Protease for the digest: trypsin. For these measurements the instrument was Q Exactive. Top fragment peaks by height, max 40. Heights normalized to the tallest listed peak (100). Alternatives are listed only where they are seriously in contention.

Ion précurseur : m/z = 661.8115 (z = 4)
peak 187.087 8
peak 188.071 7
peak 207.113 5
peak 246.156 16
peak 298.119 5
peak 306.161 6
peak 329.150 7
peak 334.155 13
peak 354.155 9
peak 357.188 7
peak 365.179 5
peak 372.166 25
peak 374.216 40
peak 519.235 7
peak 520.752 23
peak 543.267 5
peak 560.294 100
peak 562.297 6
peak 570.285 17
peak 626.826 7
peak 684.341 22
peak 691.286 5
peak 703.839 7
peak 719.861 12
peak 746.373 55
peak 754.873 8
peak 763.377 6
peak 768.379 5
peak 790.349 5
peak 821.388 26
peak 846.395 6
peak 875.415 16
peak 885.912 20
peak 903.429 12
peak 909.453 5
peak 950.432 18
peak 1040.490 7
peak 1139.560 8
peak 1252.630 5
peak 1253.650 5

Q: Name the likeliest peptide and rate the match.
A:
1) SFHFGDVLHVIDASDEEWWQAR, 0.99

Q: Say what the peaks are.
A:
ion	m/z
y2	246.156
y3	374.216
y4	560.294
y5	746.373
y6	875.415
b3	372.166
b4	519.235
b6	691.286
b7	790.349
b8	903.429
b9	1040.490
b9^2	520.752
b10	1139.560
b10^2	570.285
b11	1252.630
b11^2	626.826
b12^2	684.341
b13^2	719.861
b14^2	763.377
y3-NH3	357.188
y4-NH3	543.267
y5-NH3^2	365.179
b3-H2O	354.155
a2	207.113

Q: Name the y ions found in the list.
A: y2, y3, y4, y5 and y6.